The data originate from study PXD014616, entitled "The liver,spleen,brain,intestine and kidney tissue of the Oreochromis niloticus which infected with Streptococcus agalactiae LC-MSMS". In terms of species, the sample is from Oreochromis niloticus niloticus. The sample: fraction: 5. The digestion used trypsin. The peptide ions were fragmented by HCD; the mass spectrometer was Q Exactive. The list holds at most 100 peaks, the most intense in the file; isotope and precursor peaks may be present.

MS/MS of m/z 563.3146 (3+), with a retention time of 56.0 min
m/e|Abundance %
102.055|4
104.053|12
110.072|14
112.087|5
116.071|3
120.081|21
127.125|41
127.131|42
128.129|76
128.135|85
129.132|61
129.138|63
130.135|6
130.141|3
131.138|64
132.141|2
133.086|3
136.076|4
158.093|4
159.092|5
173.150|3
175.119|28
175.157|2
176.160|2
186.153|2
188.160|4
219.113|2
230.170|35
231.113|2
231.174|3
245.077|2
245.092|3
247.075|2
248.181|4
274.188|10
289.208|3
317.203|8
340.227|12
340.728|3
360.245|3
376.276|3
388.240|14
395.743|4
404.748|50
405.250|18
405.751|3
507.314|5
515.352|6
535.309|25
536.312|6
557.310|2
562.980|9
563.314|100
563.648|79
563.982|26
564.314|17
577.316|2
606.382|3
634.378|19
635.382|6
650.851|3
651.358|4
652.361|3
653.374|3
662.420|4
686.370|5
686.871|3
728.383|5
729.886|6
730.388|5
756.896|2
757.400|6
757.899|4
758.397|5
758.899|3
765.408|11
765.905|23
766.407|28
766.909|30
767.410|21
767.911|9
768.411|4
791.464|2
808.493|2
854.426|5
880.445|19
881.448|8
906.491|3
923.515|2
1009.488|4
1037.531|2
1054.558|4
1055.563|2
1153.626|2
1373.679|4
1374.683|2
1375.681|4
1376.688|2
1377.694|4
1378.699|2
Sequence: (tmt)-SAFVMDEFK(tmt)R
Confidence: 99%
Mods: a TMT 6/10/11-plex tag on the N-terminus and a TMT 6/10/11-plex tag on K9 | Calculated monoisotopic mass: 1686.9169 Da | Share of listed intensity explained: 80% | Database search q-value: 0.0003 | Protein: Eukaryotic translation elongation factor 1 gamma (EEF1G, A0A669B9X7) | Protein positions: 299-308 | Protein's organism: Oreochromis niloticus | Order taken from the database: F8-K9
What each peak is:
y1 +R	175.119
y3++ +FK(tmt)	340.227
y4 +E	808.493
y4++	404.748
y5 +D	923.515
y6 +M	1054.558
y7 +V	1153.626
y7++	577.316
y8++ +F	650.851
y9++ +A	686.370
b1 +(tmt)-S	317.203
b2 +A	388.240
b3 +F	535.309
b4 +V	634.378
b6 +MD	880.445
b7 +E	1009.488
y1-NH3	158.093
y2-NH3	515.352
y3-NH3	662.420
y4-NH3	791.464
y4-H2O++	395.743
y5-NH3	906.491
y6-NH3	1037.531
a1	289.208
a2	360.245
a3	507.314
a4	606.382
precursor-H2O+++	557.310
precursor+++	563.314
internal AF	219.113
internal DE	245.077
internal MD	247.075
imm(E)	102.055
imm(M)	104.053
imm(R-NH3)	112.087
imm(F)	120.081
cleaved tag	230.170
tag reporter	127.125
tag reporter	127.131
tag reporter	128.129
tag reporter	128.135
tag reporter	129.132
tag reporter	129.138
tag reporter	130.135
tag reporter	130.141
tag reporter	131.138
tag reporter isotope	132.141
cleaved tag isotope	231.174
y3++ isotope	340.728
y4++ isotope	405.250
y4++ 2nd isotope	405.751
b3 isotope	536.312
precursor+++ isotope	563.648
precursor+++ 2nd isotope	563.982
precursor+++ 3rd isotope	564.314
b4 isotope	635.382
y8++ isotope	651.358
y9++ isotope	686.871
b6 isotope	881.448
y6 isotope	1055.563